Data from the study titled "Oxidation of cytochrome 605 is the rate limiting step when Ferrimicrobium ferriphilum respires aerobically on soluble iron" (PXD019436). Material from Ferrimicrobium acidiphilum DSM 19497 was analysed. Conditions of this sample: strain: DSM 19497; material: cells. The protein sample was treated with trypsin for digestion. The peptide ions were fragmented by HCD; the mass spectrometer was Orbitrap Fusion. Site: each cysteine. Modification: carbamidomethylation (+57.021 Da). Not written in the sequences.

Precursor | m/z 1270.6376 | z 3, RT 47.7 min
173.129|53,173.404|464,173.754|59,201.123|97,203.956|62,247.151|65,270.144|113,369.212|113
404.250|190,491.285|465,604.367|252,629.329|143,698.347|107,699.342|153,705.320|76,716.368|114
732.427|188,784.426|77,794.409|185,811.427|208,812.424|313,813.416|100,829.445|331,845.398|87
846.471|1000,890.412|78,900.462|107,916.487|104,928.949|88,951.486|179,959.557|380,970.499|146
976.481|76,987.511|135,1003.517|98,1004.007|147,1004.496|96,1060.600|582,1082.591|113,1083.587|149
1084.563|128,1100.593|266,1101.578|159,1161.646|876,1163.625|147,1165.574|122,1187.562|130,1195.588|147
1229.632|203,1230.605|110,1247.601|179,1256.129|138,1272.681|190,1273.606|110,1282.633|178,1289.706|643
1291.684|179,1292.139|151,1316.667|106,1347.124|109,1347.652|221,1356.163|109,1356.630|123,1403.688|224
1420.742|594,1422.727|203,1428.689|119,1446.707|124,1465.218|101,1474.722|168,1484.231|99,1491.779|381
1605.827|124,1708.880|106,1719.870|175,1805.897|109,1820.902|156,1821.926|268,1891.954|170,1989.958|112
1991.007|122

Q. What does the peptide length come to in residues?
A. 36 amino acid residues.

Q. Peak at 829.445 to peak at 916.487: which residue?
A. Difference 87.042, in line with serine (S) (residue mass 87.032).

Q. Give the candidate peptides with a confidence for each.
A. {"SLSVNTNISAIEAYNNLNATNNAMQTTINQLSSGLK": "very high"}

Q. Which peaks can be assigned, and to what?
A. 846.47 -> y8; 1161.65 -> y11; 1289.71 -> y12; 1420.74 -> y13; 1060.60 -> y10; 491.29 -> y5; 1491.78 -> y14; 959.56 -> y9; 829.45 -> b8; 812.42 -> b8-NH3; 1100.59 -> b11; 604.37 -> y6; 1403.69 -> y26-NH3++; 811.43 -> b8-H2O; 1229.63 -> b12; 404.25 -> y4; 1272.68 -> y12-NH3; 732.43 -> y7; 794.41 -> y15-H2O++; 1282.63 -> y24-NH3++; 1719.87 -> y16; 1891.95 -> y18; 1820.90 -> y17; 699.34 -> b7-NH3; 1083.59 -> b11-NH3; 970.50 -> b10-NH3; 987.51 -> b10; 1605.83 -> y15; 1446.71 -> b14-NH3; 1165.57 -> y22-NH3++; 716.37 -> b7; 270.14 -> b3-H2O; 369.21 -> b4-H2O; 1082.59 -> b11-H2O; 1989.96 -> b19; 1347.12 -> y25-NH3++; 698.35 -> b7-H2O; 916.49 -> b9; 1003.52 -> y19++; 201.12 -> b2; 173.13 -> a2

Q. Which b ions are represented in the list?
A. b2, b7, b8, b9, b10, b11, b12 and b19.

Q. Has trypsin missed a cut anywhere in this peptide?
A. No, none.

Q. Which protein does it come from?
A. Flagellin (hag, A0A0D8FYD3), residues 2 to 37.

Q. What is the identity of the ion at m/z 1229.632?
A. m/z 1229.632 is labelled b12, which refers to the first 12 residues (SLSVNTNISAIE), charge 1+.